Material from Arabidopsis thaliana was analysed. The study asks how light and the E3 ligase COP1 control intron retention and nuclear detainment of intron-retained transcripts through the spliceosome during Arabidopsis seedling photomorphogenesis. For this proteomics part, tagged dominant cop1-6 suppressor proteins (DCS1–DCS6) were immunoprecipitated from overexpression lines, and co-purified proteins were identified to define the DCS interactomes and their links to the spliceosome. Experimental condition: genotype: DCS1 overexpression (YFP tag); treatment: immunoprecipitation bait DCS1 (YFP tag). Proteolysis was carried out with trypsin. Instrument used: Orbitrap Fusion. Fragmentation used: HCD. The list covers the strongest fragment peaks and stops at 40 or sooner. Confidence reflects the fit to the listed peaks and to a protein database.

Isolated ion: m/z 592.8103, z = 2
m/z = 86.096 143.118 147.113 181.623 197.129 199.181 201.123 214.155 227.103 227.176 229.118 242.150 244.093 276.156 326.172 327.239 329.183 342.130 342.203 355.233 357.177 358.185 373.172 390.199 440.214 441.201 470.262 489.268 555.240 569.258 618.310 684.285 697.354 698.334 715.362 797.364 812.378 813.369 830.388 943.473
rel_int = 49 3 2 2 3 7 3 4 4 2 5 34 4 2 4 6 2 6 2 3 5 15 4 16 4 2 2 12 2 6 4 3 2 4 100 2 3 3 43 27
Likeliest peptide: AGIIDPEVNEK - 99%
PTMs: none | Chemical formula: C51H85N13O19 | Calculated mass: 1183.6085 Da | Bonds covered: 8 of 10 | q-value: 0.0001 | Neutral mass: 1183.606 Da | Specificity: one end was not made by the enzyme | Order taken from the database: A1-I3
Peaks accounted for: 86.096 is imm(L/I), 147.113 is y1, 199.181 is II-CO internal, 201.123 is ID-CO internal, 214.155 is a3, 227.103 is PE internal, 227.176 is II internal, 229.118 is ID internal, 242.150 is b3, 244.093 is NE internal, 276.156 is y2, 326.172 is IDP internal, 327.239 is a4, 342.130 is DPE internal, 342.203 is IID internal, 355.233 is b4, 358.185 is y6 2+, 373.172 is y3-NH3, 390.199 is y3, 440.214 is PEVN internal, 441.201 is DPEV internal, 470.262 is b5, 489.268 is y4, 569.258 is PEVNE internal, 618.310 is y5, 697.354 is y6-H2O, 698.334 is y6-NH3, 715.362 is y6, 812.378 is y7-H2O, 813.369 is y7-NH3, 830.388 is y7, 943.473 is y8